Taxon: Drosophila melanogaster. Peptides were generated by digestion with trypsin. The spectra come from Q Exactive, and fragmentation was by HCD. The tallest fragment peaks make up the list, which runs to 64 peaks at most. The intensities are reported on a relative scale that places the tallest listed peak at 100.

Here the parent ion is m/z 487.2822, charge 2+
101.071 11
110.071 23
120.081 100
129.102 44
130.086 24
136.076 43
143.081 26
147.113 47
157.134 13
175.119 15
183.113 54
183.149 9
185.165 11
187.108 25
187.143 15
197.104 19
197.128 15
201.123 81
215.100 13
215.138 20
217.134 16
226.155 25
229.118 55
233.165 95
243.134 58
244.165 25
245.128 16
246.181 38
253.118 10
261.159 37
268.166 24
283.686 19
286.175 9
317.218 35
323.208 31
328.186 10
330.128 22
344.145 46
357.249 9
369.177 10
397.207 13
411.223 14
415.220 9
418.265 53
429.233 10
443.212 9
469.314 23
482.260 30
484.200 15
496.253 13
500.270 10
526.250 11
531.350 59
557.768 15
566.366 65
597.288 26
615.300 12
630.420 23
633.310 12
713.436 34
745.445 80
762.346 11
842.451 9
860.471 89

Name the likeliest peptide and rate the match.
1. LDDVLTAVK (0.99)

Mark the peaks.
| m/z | ion |
|---|---|
| 129.102 | y1-H2O |
| 130.086 | y1-NH3 |
| 147.113 | y1 |
| 201.123 | a2 |
| 229.118 | b2 |
| 246.181 | y2 |
| 268.166 | int(LTA-H2O) |
| 286.175 | int(LTA) |
| 317.218 | y3 |
| 328.186 | int(DVL) |
| 330.128 | int(DDV) |
| 344.145 | b3 |
| 415.220 | a4 |
| 418.265 | y4 |
| 429.233 | int(DVLT) |
| 443.212 | b4 |
| 531.350 | y5 |
| 630.420 | y6 |
| 745.445 | y7 |
| 860.471 | y8 |

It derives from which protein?
RE31204p (Dmel\CG30094, Q7JR99), residues 52 to 60.

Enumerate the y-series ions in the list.
y1, y2, y3, y4, y5, y6, y7 and y8.

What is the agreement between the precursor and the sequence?
A theoretical m/z of 487.2819 puts the error at +0.7 ppm.